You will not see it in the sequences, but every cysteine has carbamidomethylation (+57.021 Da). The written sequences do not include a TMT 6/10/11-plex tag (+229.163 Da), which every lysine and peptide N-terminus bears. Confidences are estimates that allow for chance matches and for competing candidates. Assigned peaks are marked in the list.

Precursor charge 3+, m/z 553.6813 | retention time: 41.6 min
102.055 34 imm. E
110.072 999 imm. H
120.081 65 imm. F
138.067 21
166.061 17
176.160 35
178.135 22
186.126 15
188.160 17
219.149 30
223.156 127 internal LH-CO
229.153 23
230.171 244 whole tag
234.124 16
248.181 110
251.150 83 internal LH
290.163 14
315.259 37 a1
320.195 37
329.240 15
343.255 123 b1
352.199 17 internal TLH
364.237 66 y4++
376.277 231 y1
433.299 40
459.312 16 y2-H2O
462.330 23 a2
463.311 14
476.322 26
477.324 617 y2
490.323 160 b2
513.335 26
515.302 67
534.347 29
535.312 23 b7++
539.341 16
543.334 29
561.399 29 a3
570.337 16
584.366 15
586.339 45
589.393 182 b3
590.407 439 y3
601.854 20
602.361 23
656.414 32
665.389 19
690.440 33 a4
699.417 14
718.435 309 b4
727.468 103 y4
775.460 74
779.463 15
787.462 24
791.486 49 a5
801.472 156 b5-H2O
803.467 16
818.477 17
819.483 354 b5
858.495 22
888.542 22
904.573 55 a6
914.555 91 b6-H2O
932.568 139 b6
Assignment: LFVETLHITK - 99%
Formula: C73[13C]8H133N15[15N]2O19
Precursor error: +2.9 ppm
Bond coverage: 9 of 9
Protein match: Titin (TTN, Q8WZ42)
Protein positions: 2877-2886
Taxon: Homo sapiens

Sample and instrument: The sample was obtained from Homo sapiens. The digesting enzyme was trypsin. How were the spectra acquired? On Q Exactive, using HCD.